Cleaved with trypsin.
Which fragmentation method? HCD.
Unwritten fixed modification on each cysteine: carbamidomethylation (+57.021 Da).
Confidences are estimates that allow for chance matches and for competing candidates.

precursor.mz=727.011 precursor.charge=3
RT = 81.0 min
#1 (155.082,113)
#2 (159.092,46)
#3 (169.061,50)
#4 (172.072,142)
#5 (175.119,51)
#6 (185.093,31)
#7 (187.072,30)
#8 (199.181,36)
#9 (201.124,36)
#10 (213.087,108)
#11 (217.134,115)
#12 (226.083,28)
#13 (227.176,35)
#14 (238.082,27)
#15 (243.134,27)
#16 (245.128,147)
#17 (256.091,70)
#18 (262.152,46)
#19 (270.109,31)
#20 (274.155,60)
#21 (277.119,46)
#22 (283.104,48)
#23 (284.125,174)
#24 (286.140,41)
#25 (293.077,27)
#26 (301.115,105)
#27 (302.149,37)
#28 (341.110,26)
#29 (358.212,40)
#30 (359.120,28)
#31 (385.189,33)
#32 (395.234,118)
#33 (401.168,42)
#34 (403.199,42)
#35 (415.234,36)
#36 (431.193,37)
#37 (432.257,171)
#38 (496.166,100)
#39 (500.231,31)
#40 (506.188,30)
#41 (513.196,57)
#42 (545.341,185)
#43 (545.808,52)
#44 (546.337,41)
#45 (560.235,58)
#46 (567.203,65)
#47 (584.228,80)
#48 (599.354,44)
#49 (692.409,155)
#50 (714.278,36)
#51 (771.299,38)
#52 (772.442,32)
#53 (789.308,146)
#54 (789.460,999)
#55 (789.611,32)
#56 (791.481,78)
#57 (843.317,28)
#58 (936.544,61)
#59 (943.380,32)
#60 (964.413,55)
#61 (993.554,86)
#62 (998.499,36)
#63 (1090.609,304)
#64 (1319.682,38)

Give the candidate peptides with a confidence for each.
(ac)-SGNPDAFENDPGFPFLGISR
Probability: 0.99
Lower-ranked matches: none close

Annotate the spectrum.
155.082  int. PG
169.061  b2-H2O
172.072  int. GN
175.119  y1
185.093  int. PD-CO
187.072  b2
201.124  int. IS
213.087  int. PD
245.128  y2-NH3
262.152  y2
270.109  int. DPG
277.119  int. FE
283.104  b3-H2O
284.125  int. PDA
301.115  b3
302.149  int. PGF
341.110  int. END-H2O
358.212  y3-NH3
359.120  int. END
395.234  y7^2
415.234  y4-NH3
431.193  int. PDAF
432.257  y4
496.166  b5-NH3
506.188  int. FEND
513.196  b5
545.341  y5
545.808  y10^2
560.235  int. PDAFE
567.203  b6-NH3
584.228  b6
692.409  y6
714.278  b7-NH3
772.442  y7-NH3
789.460  y7
843.317  b8-NH3
936.544  y8
993.554  y9
1090.609  y10
1319.682  y12

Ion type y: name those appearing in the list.
y1, y2, y4, y5, y6, y7, y8, y9, y10 and y12.